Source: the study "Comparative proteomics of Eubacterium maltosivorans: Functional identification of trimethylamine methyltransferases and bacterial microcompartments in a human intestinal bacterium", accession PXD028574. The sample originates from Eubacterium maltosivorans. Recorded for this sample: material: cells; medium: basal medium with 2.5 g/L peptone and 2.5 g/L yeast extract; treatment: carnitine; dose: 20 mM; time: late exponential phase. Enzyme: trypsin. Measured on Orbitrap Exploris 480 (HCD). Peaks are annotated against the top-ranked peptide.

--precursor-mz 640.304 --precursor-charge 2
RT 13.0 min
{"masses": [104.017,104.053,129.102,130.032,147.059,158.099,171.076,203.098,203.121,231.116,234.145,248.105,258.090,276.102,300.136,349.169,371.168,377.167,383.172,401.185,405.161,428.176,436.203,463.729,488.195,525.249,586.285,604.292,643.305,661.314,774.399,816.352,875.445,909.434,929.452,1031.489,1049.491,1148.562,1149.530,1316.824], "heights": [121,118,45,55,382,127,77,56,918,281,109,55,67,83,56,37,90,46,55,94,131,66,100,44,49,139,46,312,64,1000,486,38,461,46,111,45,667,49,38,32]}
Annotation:
ion	m/z
y(2) +SK	234.145
y(3) +D	349.169
y(4) +S	436.203
y(6) +PA	604.292
y(7) +G	661.314
y(8) +L	774.399
y(9) +T	875.445
y(10) +C(+71.04)	1049.491
y(10)(2+)	525.249
y(11) +V	1148.562
b(2) +MV	231.116
b(3) +C(+71.04)	405.161
y(1)-H2O	129.102
y(6)-H2O	586.285
y(7)-H2O	643.305
y(10)-H2O	1031.489
b(4)-H2O	488.195
a(2)	203.121
a(3)	377.167
int. C(+71.04)T-CO	248.105
int. C(+71.04)T-H2O	258.090
int. C(+71.04)T	276.102
immonium M	104.053
Best candidate: MVC(+71.04)TLGPASDSK, strong
Modified residues: propionamide on C3
Calculated monoisotopic mass: 1278.5948 Da
Explained intensity: 78%
Bonds covered: 9 of 11
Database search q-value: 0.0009